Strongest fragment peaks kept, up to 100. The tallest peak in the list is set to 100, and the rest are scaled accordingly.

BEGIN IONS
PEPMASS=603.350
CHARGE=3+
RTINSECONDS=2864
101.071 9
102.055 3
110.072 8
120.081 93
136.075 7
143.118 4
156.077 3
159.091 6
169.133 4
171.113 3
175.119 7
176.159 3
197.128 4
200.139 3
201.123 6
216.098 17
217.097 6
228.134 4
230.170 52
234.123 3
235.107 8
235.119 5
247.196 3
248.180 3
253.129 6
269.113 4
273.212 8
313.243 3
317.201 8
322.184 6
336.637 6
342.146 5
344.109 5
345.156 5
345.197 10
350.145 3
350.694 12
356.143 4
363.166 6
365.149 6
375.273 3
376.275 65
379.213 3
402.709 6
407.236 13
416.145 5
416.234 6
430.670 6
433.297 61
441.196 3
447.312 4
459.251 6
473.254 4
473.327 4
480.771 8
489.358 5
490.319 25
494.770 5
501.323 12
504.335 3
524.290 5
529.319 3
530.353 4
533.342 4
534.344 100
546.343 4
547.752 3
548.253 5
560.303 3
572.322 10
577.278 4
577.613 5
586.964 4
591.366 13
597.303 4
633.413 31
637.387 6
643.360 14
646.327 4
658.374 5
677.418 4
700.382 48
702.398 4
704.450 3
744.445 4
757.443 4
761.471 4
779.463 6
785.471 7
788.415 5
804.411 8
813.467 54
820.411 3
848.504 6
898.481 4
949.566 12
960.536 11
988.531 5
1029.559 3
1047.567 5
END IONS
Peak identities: 101.071 [immonium Q], 120.081 [immonium F], 143.118 [int VA-CO], 171.113 [int VA], 200.139 [int QV-CO], 201.123 [int VT], 216.098 [int SQ], 217.097 [int FS-H2O], 228.134 [int QV], 230.170 [cleaved tag], 235.107 [int FS], 317.201 [a1+], 345.156 [int FSQ-H2O], 345.197 [b1+], 363.166 [int FSQ], 376.275 [y1+], 433.297 [y2+], 473.254 [b2+], 534.344 [y3+], 572.322 [b3+], 633.413 [y4+], 643.360 [b4+], 700.382 [b5+], 744.445 [y5-NH3+], 761.471 [y5+], 785.471 [a6+], 813.467 [b6+], 848.504 [y6+], 960.536 [b7+], 1029.559 [b8-H2O+], 1047.567 [b8+]
Candidate: [TMT6plex]-DQVAGLFSQVTGK[TMT6plex]
Certainty: 0.99
Also possible: nothing close
Theoretical neutral mass: 1807.0245 Da
Bonds covered: 12 of 12
Measured neutral mass: 1807.028 Da
Stretches of unproven order: none

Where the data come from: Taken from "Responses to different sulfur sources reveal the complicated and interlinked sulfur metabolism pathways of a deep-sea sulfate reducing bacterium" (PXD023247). Material from Oceanidesulfovibrio marinus was analysed. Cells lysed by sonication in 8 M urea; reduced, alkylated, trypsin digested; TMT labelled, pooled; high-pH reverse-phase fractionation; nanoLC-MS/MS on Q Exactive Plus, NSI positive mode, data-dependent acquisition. Recorded for this sample: run type: fraction series; strain: CS1; material: cells. Proteolysis: trypsin. Spectra were recorded on Q Exactive Plus using HCD fragmentation.